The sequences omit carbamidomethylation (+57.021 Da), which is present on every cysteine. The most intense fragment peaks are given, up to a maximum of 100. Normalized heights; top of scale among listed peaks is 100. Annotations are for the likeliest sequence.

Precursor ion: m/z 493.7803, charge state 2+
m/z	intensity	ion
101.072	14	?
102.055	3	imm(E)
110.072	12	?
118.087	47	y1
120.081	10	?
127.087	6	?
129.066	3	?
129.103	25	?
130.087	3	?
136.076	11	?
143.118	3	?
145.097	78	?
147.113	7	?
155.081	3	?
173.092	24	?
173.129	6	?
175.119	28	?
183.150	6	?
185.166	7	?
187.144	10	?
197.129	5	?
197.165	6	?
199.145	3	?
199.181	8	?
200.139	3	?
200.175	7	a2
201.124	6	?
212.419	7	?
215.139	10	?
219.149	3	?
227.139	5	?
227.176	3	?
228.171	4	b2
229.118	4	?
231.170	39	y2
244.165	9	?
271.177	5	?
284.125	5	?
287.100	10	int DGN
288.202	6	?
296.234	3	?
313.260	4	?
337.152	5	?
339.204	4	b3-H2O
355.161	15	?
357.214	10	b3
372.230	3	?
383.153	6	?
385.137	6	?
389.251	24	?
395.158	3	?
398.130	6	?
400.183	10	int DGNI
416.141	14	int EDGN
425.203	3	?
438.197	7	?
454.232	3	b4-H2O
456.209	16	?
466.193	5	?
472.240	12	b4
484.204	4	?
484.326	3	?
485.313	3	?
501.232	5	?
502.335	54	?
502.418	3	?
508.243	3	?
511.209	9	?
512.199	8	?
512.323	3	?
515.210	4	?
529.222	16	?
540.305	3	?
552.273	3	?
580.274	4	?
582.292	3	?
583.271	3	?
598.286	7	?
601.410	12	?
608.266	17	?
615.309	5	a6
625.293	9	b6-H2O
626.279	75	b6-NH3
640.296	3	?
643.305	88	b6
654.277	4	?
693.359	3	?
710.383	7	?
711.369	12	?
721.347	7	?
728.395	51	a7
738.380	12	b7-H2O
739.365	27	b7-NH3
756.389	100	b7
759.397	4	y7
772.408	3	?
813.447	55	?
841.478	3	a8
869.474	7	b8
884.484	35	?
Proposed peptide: KVEDGNILV
Probability: 99%
Mods: none
Formula: C43H75N11O15
Bonds covered: 6 of 8
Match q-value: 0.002
Organism: Saccharomyces cerevisiae
Neutral mass: 985.546 Da
Specificity: one end was not made by the enzyme

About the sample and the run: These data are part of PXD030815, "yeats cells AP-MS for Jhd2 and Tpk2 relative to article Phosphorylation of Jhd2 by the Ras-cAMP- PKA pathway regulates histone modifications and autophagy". organism=Saccharomyces cerevisiae. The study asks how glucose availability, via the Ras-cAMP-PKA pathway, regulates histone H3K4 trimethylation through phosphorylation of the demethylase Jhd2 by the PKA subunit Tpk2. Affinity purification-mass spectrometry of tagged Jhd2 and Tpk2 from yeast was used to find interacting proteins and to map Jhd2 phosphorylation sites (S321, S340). Recorded for this sample: material: affinity-purified protein complexes from cell lysate; medium: YPD rich medium; time: grown to OD600 1.0; extract: anti-FLAG or IgG bead affinity purification, on-bead trypsin digest. The proteins had been digested by trypsin. Recorded with HCD fragmentation (instrument: Q Exactive HF).